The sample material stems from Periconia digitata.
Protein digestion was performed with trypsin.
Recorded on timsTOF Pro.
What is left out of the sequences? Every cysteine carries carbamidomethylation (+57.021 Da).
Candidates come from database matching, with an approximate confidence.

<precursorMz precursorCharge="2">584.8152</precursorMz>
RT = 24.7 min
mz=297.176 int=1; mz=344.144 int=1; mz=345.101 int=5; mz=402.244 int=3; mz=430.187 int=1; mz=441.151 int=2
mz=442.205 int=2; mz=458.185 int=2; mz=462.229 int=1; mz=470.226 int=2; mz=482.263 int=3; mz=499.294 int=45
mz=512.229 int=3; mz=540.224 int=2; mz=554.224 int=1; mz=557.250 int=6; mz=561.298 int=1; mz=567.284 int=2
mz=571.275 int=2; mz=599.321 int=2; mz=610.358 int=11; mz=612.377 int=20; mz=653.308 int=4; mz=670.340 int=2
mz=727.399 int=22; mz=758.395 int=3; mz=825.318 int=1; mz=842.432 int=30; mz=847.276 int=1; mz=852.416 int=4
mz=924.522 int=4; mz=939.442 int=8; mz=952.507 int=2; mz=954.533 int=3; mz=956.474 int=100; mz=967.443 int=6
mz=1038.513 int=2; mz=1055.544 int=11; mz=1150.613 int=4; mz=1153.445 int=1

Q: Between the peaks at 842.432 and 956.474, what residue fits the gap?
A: Gap: 114.042 | Match: asparagine (N) | Residue mass: 114.043

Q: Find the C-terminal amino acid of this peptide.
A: Arginine (R).

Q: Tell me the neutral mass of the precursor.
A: Mass (neutral) 1167.616 Da, computed as (m/z − 1.00728) × 2.

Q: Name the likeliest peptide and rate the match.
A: {"LVNDDIPNIR": "99%"}

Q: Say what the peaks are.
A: 402.24: y3 | 499.29: y4 | 612.38: y5 | 727.40: y6 | 842.43: y7 | 956.47: y8 | 1055.54: y9 | 557.25: b5 | 670.34: b6 | 482.26: y4-NH3 | 939.44: y8-NH3 | 470.23: y8-NH3 2+ | 1038.51: y9-NH3 | 540.22: b5-NH3 | 653.31: b6-NH3 | 344.14: int. DDI | 345.10: int. NDD | 458.19: int. NDDI

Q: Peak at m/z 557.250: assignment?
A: Peak m/z 557.250 -> b5: the first 5 residues (LVNDD), charge 1+.

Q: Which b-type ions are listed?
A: b5 and b6.